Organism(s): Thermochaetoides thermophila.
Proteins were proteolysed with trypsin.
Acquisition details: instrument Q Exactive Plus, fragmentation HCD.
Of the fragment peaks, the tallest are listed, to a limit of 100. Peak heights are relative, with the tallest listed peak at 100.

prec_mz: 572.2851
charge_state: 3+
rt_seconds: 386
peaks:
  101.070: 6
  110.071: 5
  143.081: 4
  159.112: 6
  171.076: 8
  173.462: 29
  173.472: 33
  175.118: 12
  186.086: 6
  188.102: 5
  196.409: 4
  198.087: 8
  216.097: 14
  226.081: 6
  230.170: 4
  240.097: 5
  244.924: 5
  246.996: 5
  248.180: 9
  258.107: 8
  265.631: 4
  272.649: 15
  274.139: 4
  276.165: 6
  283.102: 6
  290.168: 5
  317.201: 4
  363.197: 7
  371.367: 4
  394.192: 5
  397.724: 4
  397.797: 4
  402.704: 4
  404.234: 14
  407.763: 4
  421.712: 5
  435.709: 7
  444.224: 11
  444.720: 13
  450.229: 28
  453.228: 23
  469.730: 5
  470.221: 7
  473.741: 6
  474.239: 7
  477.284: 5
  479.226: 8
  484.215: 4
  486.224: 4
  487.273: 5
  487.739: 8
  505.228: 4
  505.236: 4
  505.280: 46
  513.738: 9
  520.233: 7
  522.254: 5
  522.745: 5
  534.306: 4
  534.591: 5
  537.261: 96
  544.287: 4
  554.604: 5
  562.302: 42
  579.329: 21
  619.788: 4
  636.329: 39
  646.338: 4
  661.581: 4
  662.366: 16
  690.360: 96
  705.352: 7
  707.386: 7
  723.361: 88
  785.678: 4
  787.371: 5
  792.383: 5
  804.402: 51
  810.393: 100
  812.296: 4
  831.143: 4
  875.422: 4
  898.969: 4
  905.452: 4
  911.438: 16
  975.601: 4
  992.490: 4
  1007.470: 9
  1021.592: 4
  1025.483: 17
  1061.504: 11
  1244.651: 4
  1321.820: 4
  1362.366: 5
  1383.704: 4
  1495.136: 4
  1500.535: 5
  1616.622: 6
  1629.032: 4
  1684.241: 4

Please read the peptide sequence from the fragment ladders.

With a charge of 3+, the precursor at m/z 572.2851 amounts to 1713.833 Da as a neutral molecule.

From a start of water plus a proton (19.018), the y ions read from the C-terminal end:
y1 175.118: +156.100 = R
y2 276.165: +101.047 = T
y3 363.197: +87.032 = S
y4 450.229: +87.032 = S
y5 537.261: +87.032 = S
y6 636.329: +99.068 = V
y7 723.361: +87.032 = S
y8 810.393: +87.032 = S
y9 911.438: +101.045 = T
y10 1025.483: +114.045 = N
From the end of the y ladder to the whole peptide (MH+): 689.36 = residues left unassigned

Here is the b series, read from the N-terminus and starting from a proton (1.007):
b1 317.201: +316.194 = S with the terminal +229.16
b2 404.234: +87.033 = S
b3 505.280: +101.046 = T
b4 562.302: +57.022 = G
b5 690.360: +128.058 = Q
b6 804.402: +114.042 = N
b7 905.452: +101.050 = T
b8 992.490: +87.038 = S

It matches [+229.1629]-SSTGQNTSSVSSSTR, which is 1713.833 Da by calculation.

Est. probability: 0.99
Annotation:
101.070: Imm-Q
175.118: y1
186.086: internal GQ
188.102: internal NT-CO
198.087: internal NT-H2O
216.097: internal NT
230.170: cleaved tag
274.139: internal SSV
276.165: y2
317.201: b1
363.197: y3
404.234: b2
450.229: y4
477.284: a3
487.273: b3-H2O
505.280: b3
520.233: y5-NH3
534.306: a4
537.261: y5
544.287: b4-H2O
562.302: b4
636.329: y6
662.366: a5
690.360: b5
705.352: y7-H2O
723.361: y7
787.371: b6-NH3
792.383: y8-H2O
804.402: b6
810.393: y8
905.452: b7
911.438: y9
992.490: b8
1007.470: y10-H2O
1025.483: y10
1061.504: b9-H2O